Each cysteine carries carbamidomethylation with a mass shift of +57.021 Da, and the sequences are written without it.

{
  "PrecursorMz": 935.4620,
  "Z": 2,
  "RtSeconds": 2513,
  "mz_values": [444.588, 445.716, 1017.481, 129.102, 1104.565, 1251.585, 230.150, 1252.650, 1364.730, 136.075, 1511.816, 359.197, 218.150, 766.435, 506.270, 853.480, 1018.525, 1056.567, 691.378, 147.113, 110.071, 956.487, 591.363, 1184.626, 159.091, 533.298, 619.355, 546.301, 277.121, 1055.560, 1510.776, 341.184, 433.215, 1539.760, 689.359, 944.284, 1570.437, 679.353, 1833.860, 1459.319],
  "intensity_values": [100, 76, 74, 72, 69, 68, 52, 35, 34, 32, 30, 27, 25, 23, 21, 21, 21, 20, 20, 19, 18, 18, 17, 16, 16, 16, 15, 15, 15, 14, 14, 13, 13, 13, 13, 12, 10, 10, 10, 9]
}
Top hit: TKEFLFSPNDSASDIAK [0.99]
Mods: none | Formula: C83H128N20O29 | Calculated monoisotopic mass: 1868.9156 Da | Precursor error: -3.3 ppm | Matched intensity: 36% | Taxon: Homo sapiens | Precursor neutral mass: 1868.909 Da
Fragment matches:
1017.481  y10
129.102  y1-H2O
1251.585  y12
230.150  b2
359.197  b3
218.150  y2
506.270  b4
147.113  y1
533.298  y5
619.355  b5
341.184  b3-H2O

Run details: Sample source (organism): Homo sapiens. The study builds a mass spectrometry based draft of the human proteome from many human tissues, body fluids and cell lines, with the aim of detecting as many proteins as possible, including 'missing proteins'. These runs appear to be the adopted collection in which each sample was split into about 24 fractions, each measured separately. The protein sample was treated with trypsin for digestion. Frag. method: HCD.